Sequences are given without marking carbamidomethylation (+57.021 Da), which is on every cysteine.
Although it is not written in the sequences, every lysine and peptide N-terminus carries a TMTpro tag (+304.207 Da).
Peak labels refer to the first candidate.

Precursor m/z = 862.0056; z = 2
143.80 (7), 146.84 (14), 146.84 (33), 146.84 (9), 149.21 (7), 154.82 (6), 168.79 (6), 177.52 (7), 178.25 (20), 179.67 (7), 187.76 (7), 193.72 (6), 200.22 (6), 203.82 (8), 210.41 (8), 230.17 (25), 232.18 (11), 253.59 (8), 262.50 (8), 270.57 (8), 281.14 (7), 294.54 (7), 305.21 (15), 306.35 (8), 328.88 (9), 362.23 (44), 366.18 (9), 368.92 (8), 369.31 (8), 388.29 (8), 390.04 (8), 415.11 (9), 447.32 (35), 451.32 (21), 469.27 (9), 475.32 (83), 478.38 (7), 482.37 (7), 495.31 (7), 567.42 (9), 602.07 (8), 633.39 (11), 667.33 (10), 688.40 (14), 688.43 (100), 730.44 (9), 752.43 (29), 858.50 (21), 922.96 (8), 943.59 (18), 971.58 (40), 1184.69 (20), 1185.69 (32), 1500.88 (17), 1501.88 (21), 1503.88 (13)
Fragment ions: 451.32 is y_1, 752.43 is y_4, 362.23 is b_1, 475.32 is b_2, 730.44 is b_5, 858.50 is b_7, 971.58 is b_8, 688.43 is y_4-CH4SO, 1184.69 is y_10-CH4SO, 447.32 is a_2, 943.59 is a_8, 305.21 is intact tag
Top hit: GLPGTAGLPGM(ox)K
Confidence: 98%
Calculated monoisotopic mass: 1721.9995 Da | Explained intensity: 48% | Bonds covered: 6 of 11 | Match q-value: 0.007 | Taxon: Homo sapiens | Residues whose order the peaks leave open: P3-T5, A6-G7, P9-M11

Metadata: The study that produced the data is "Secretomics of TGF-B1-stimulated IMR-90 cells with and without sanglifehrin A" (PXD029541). The material is from Homo sapiens. The sample: strain: IMR-90; material: lung fibroblast culture supernatant (secretome); method: TMT multiplexed, Orbitrap Fusion Lumos; extract: tryptic peptides. The enzyme used for digestion was trypsin.